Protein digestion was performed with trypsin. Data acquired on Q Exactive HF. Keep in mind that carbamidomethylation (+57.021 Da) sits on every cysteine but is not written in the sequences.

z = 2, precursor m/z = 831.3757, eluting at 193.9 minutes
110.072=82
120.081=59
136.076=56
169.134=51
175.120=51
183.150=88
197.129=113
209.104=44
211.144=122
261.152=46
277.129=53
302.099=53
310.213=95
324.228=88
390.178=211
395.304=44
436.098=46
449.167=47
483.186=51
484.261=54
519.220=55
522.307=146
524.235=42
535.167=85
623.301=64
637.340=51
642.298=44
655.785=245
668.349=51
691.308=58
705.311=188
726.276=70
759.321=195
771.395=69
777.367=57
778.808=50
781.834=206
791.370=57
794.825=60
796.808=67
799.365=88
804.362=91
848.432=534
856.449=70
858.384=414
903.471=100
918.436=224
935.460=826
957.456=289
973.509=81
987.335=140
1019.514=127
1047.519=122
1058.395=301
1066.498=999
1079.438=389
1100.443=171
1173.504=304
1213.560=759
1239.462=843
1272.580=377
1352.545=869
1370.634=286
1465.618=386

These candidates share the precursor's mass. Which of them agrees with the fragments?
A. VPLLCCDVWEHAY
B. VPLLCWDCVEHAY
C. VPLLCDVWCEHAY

Result: A, VPLLCCDVWEHAY. Match counts for b and y ions: 14 for A, 11 for B and 11 for C.

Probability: 0.99
Peaks accounted for: 110.07 (Imm-H), 136.08 (Imm-Y), 169.13 (a2), 197.13 (b2), 310.21 (b3), 324.23 (internal-PLL), 390.18 (y3), 436.10 (internal-CCD), 484.26 (internal-PLLC), 519.22 (y4), 535.17 (internal-CCDV), 705.31 (y5), 759.32 (internal-PLLCCD), 781.83 (y12^2), 804.36 (y6), 858.38 (b7), 957.46 (b8), 1079.44 (y8), 1239.46 (y9), 1272.58 (b10), 1352.55 (y10), 1465.62 (y11)